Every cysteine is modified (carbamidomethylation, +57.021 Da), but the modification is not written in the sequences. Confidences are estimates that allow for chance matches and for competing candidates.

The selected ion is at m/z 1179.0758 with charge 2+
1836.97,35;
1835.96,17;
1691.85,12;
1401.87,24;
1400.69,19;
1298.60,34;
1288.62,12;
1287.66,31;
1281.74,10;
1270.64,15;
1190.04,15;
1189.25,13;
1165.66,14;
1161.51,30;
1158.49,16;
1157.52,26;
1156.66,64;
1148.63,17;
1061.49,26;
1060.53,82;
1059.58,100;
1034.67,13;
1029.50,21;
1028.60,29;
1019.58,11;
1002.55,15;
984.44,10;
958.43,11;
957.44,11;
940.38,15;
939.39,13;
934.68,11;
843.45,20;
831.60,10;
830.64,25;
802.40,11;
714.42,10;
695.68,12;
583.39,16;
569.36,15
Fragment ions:
| m/z | ion |
|---|---|
| 569.36 | y5 |
| 830.64 | y7 |
| 831.60 | y7+i |
| 939.39 | b10-H2O |
| 957.44 | b10 |
| 984.44 | y9-H2O |
| 1002.55 | y9 |
| 1059.58 | y10 |
| 1060.53 | y10+i |
| 1165.66 | b12-H2O |
| 1270.64 | y12-NH3 or a13 |
| 1287.66 | y12 |
| 1288.62 | y12+i |
| 1298.60 | b13 |
| 1400.69 | y13 |
| 1691.85 | y16 |
| 1835.96 | y18 |
Peptide candidates:
* ASYTVGSGSFLIN[Deamidated]GGDNFHTLAK (90%)
Modifications: deamidation on N13; Calculated mass: 2356.1335 Da; Matched intensity: 49%; Backbone bonds with an ion: 8 of 22

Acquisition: Sample source (organism): Cutibacterium granulosum DSM 20700. Digestion enzyme: trypsin. Spectra from Orbitrap Fusion Lumos, fragmentation method CID. Fragments were measured at unit resolution, so match them within 0.5 m/z.